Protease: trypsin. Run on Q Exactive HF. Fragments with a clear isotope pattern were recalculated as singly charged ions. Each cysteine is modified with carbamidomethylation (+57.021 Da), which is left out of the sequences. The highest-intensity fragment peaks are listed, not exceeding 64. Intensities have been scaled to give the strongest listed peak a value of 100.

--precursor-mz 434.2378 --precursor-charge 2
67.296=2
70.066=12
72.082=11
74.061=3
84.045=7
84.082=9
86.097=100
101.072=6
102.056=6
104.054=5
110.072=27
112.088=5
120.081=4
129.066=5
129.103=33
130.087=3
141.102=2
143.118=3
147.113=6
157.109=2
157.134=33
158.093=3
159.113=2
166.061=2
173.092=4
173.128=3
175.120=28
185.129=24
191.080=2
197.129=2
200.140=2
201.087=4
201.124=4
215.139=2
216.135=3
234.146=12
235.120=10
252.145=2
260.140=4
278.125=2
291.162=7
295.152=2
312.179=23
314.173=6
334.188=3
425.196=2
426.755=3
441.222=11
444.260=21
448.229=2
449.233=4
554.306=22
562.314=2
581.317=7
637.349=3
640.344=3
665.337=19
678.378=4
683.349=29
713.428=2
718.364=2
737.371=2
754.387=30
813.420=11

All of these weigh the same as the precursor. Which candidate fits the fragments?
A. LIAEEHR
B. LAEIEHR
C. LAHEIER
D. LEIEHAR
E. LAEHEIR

Answer: B (LAEIEHR).

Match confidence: 99%
Peak identities: Imm-L/I at 86.097, a(2) at 157.134, y(6) at 754.387, y(5) at 683.349, y(1) at 175.120, Imm-H at 110.072, b(2) at 185.129, y(2) at 312.179, y(4) at 554.306, y(5)-H2O at 665.337, y(3) at 441.222, Imm-E-H2O at 84.045, Imm-E at 102.056, b(3) at 314.173, Imm-R-NH3 at 112.088, internal-AE-CO at 173.092, internal-AE at 201.087, y(1)-NH3 at 158.093, y(2)-NH3 at 295.152, y(1)-H2O at 157.109